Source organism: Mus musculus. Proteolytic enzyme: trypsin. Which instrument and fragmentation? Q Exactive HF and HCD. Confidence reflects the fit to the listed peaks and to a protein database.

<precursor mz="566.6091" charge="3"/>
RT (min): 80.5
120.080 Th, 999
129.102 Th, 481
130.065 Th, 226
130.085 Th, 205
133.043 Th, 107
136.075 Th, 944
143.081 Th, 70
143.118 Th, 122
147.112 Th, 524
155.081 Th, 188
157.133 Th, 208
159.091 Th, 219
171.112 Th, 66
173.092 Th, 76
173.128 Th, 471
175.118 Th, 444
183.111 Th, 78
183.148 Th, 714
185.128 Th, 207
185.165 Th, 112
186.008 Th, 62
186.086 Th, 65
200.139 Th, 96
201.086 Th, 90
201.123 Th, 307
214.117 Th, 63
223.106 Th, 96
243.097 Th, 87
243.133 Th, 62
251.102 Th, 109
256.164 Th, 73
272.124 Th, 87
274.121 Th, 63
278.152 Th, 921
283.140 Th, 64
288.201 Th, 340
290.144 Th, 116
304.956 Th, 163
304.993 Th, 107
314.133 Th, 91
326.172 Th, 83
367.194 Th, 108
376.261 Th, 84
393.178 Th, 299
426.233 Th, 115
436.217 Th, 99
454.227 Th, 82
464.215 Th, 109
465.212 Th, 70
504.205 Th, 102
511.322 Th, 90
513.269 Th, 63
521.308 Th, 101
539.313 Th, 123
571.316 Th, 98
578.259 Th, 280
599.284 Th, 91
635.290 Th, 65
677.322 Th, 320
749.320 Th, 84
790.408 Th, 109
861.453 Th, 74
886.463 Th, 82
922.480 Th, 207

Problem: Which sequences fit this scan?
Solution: EAALSYMAALVNAN(+0.98)MK - 0.99

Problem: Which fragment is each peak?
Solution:
129.102  y1-H2O
130.085  y1-NH3
136.075  Y immonium
147.112  y1
173.092  a2
201.086  b2
256.164  internal AAL
272.124  b3
274.121  internal MAA
278.152  y2
367.194  b4-H2O
393.178  y3
454.227  b5-H2O
464.215  y4
578.259  y5
677.322  y6
790.408  y7
861.453  y8

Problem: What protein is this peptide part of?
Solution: Ubiquitin conjugation factor E4 B (Ube4b, Q9ES00), residues 526 to 541; the same sequence is also encoded elsewhere (other genes: 1).

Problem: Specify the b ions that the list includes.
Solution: b2 and b3.

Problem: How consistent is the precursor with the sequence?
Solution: theoretical_mz=566.6128; error=-6.4 ppm.